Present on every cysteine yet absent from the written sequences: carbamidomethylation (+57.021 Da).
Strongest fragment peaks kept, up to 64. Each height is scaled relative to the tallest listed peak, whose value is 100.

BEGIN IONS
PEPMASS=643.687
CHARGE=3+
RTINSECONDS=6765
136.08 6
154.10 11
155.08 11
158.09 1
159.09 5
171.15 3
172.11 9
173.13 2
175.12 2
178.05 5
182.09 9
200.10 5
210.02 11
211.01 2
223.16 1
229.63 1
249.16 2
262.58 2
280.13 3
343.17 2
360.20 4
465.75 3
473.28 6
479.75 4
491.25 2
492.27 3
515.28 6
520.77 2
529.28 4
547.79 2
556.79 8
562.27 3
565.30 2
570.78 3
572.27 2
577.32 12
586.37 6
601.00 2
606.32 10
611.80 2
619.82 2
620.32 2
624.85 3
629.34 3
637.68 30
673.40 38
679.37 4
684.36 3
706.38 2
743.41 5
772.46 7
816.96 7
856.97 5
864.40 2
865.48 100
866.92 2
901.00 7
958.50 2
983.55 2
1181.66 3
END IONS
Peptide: QAPFKRENWVSLIQGR
Match confidence: secure, 99%
Chemical formula: C87H137N27O23
Monoisotopic mass: 1928.0381 Da
Intensity explained: 68%
Backbone bonds with an ion: 11 of 15
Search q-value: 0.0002
Order not shown by the fragments: R6-W9, Q14-G15
Matched peaks: 158.09 [y1-17]; 159.09 [Imm-W]; 172.11 [a2]; 175.12 [y1]; 182.09 [b2-18]; 200.10 [b2]; 280.13 [b3-17]; 343.17 [y3-17]; 360.20 [y3]; 473.28 [y4]; 570.78 [b9-17^2]; 577.32 [y14^3]; 586.37 [y5]; 601.00 [y15^3]; 619.82 [b10-18^2]; 620.32 [b10-17^2]; 637.68 [parent-18^3]; 673.40 [y6]; 679.37 [y11^2]; 743.41 [y12^2]; 772.46 [y7]; 816.96 [y13^2]; 856.97 [y14-17^2]; 865.48 [y14^2]; 901.00 [y15^2]

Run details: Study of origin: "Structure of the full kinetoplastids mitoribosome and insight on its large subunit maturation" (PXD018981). The study's record names Leishmania tarentolae and Trypanosoma cruzi cruzi. The proteins had been digested by trypsin. These spectra were measured on Q Exactive.